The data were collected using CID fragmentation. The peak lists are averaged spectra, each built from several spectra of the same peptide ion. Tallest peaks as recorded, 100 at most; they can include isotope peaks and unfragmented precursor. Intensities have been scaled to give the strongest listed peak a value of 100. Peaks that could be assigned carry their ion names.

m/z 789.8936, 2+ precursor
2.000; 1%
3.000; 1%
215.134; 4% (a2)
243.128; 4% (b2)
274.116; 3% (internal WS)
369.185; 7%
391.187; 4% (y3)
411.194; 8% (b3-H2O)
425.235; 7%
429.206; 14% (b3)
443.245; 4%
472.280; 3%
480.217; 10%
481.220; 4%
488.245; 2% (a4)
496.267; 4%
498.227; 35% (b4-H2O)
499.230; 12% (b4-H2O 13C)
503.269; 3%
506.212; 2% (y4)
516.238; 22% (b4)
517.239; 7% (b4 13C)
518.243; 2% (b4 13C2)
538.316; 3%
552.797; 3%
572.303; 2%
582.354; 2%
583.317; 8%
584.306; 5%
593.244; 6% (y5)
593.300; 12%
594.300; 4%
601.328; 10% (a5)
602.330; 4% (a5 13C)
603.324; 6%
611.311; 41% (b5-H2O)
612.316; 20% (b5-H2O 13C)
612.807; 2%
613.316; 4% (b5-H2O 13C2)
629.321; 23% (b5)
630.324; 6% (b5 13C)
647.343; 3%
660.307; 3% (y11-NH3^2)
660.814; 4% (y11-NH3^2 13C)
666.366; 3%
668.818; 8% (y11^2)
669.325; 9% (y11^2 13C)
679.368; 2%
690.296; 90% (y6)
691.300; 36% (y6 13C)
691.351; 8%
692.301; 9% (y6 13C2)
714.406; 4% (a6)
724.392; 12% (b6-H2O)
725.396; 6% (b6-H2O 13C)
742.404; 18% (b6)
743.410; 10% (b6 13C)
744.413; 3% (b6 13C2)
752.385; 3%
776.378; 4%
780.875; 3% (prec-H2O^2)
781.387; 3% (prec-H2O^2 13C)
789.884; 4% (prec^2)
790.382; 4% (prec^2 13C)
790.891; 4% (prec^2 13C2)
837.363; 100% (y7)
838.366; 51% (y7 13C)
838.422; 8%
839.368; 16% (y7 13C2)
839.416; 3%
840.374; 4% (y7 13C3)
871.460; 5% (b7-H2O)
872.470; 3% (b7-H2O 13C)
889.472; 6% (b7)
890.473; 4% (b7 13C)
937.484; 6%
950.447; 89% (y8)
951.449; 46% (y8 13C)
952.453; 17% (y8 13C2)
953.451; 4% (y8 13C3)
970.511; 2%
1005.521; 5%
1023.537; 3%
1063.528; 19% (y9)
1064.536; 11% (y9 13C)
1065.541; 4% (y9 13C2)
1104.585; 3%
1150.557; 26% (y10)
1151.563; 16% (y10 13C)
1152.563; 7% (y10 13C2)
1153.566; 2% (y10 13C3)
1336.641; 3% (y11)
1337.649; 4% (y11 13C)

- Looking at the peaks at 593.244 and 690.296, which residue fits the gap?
  Between the peaks lies a gap of 97.052, matching proline (P), for which the residue mass is 97.053.

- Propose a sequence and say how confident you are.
  ELWSIIFPSDSER, 99%

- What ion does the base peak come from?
  mz=837.363; ion=y7; description=the last 7 residues (FPSDSER), charge 1+

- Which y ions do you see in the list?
  y3, y4, y5, y6, y7, y8, y9, y10 and y11.

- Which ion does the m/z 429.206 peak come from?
  Ion: b3. m/z: 429.206. Corresponds to the first 3 residues (ELW), charge 1+.